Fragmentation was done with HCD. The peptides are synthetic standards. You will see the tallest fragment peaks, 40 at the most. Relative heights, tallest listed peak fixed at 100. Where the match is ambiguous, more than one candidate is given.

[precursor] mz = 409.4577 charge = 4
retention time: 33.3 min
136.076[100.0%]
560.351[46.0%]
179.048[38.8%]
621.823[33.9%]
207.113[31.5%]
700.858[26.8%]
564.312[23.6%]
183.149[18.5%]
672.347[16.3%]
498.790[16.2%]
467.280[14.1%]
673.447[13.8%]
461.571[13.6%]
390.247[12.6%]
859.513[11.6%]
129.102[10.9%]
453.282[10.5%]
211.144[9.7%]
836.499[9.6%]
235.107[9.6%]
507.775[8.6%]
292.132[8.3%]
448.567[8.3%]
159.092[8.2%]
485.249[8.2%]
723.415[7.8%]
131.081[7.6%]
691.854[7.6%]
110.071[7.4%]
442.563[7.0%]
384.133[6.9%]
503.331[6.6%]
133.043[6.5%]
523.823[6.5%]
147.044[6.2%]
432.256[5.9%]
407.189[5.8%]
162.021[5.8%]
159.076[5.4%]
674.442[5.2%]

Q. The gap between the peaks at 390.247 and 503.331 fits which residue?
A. The two peaks differ by 113.084; this matches leucine or isoleucine (L/I), residue mass 113.084.

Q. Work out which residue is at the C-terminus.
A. Lysine, written K.

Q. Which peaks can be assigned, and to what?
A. {"390.247": "y3", "503.331": "y4", "560.351": "y5", "859.513": "y7", "498.790": "y8^2", "564.312": "y9^2", "621.823": "y10^2", "672.347": "y11^2", "448.567": "y11^3", "700.858": "y12^2", "235.107": "b2", "292.132": "b3", "129.102": "y1-18", "691.854": "y12-18^2", "207.113": "a2", "131.081": "internal GT-28", "159.076": "internal GT", "384.133": "internal DMH", "110.071": "immonium H", "136.076": "immonium Y", "159.092": "immonium W"}

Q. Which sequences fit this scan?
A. YAGTDMHWIGLSRK
Confidence in the match: 0.99
Also possible: -

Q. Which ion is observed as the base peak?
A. The identity of the m/z 136.076 peak is immonium Y: the immonium ion of tyrosine.

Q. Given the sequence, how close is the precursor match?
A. The computed m/z is 409.4582; the error is therefore -1.1 ppm.